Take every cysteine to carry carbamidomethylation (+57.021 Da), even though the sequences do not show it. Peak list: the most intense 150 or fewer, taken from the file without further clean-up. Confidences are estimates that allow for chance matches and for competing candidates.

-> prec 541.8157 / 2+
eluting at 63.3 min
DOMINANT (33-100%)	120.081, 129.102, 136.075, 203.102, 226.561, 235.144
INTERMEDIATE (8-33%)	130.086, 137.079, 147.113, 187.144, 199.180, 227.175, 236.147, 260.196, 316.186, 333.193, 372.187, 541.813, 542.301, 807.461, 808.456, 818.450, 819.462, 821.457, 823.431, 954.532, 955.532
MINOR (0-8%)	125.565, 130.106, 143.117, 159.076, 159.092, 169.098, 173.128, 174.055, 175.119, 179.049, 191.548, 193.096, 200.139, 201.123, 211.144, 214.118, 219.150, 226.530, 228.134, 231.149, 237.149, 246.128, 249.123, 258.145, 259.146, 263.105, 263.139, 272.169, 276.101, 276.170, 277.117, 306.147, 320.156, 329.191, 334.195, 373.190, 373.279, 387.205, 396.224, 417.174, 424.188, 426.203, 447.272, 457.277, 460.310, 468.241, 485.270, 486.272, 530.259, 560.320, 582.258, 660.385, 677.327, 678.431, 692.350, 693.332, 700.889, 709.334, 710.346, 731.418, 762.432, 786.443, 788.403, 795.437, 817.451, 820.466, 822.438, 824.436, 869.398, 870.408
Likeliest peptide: KFEFASIIK
Confidence in the match: high
Next best: none found
Monoisotopic mass: 1081.6172 Da; Mass error: -0.3 ppm; Intensity explained: 31%; Protein match: DNA polymerase I (polA, A0ABX5QPK4); Organism: Fervidobacterium changbaicum; Neutral mass: 1081.617 Da; Residues whose order the peaks leave open: F4-A5
Interpreted peaks: 120.081 [Imm-F] | 129.102 [y1-H2O] | 130.086 [y1-NH3] | 130.106 [y1-H2O 13C] | 147.113 [y1] | 259.146 [b2-NH3] | 260.196 [y2] | 276.170 [b2] | 373.279 [y3] | 387.205 [b3-H2O] | 424.188 [int. FEF] | 460.310 [y4] | 541.813 [precursor^2] | 678.431 [y6] | 692.350 [b6-H2O] | 693.332 [b6-NH3] | 710.346 [b6] | 795.437 [a7] | 807.461 [y7] | 823.431 [b7] | 824.436 [b7 13C] | 954.532 [y8] | 955.532 [y8 13C]

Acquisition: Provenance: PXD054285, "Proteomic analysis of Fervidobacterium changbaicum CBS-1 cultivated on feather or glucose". Taxon: Fervidobacterium changbaicum. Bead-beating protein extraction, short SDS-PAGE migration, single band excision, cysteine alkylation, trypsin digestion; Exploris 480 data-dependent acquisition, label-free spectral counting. The protein sample was treated with trypsin for digestion. Instrument | Orbitrap Exploris 480.